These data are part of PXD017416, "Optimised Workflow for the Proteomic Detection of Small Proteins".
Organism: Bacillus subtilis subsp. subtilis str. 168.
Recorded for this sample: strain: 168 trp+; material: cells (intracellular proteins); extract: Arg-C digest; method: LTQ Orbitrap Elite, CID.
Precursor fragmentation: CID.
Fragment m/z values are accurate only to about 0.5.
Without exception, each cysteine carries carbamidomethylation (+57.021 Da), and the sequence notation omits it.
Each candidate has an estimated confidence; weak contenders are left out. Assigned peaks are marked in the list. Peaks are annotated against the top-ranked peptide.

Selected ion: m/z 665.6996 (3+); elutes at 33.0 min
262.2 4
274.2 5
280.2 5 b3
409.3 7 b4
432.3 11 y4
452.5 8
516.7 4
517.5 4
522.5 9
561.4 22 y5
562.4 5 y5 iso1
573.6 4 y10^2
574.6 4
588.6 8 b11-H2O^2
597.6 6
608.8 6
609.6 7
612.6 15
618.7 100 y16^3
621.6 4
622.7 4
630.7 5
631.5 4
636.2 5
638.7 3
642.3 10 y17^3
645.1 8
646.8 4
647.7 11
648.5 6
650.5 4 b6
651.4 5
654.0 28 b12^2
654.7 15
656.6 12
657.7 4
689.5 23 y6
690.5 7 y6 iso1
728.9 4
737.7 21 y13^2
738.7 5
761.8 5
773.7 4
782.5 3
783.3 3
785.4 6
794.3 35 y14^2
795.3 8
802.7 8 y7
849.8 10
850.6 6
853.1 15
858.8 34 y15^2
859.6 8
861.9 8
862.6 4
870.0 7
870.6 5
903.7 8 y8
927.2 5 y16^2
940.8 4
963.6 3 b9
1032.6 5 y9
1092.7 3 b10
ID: AAHELKEALETLKETGVR
Reliability: secure
Formula: C86H147N25O29
Precursor error: -1.3 ppm
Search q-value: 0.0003
Source protein: Peroxide operon regulator (perR, P71086)
Residues: 2-19
Protein's organism: Bacillus subtilis